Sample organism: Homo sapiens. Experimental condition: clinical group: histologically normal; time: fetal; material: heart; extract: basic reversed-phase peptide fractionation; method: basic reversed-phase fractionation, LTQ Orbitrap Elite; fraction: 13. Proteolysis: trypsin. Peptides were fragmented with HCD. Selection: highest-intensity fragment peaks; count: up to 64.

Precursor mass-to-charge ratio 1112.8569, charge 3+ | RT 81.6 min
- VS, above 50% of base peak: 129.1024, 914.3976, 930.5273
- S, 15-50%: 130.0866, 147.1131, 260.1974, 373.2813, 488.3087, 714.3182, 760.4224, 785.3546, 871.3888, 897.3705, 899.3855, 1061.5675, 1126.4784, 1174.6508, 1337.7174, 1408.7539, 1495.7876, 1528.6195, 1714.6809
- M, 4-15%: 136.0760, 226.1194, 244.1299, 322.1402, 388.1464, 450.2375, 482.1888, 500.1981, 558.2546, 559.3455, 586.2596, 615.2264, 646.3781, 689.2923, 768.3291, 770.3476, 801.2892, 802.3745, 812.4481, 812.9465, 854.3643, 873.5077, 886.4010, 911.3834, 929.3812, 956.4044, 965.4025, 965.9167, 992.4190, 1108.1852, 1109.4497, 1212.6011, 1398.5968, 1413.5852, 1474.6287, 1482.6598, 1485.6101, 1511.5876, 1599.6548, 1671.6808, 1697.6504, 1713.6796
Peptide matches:
* QREEQAEPDGTEDADK(ac)SAYLMGLNSADLLK, probability 0.98
Modifications: acetylation on K16; Error: +0.8 ppm; Bonds covered: 17 of 29; Taxon: Homo sapiens; Precursor neutral mass: 3335.549 Da
Explained peaks: 129.1024 y1-18, 130.0866 y1-17, 136.0760 immonium Y, 147.1131 y1, 260.1974 y2, 322.1402 int SAY, 373.2813 y3, 388.1464 int NSAD, 488.3087 y4, 500.1981 int PDGTE, 559.3455 y5, 615.2264 int PDGTED, 646.3781 y6, 760.4224 y7, 854.3643 b7-17, 871.3888 b7, 873.5077 y8, 930.5273 y9, 956.4044 b17-17^2, 1061.5675 y10, 1174.6508 y11, 1337.7174 y12, 1408.7539 y13, 1482.6598 b27^2, 1485.6101 b13, 1495.7876 y14, 1671.6808 b15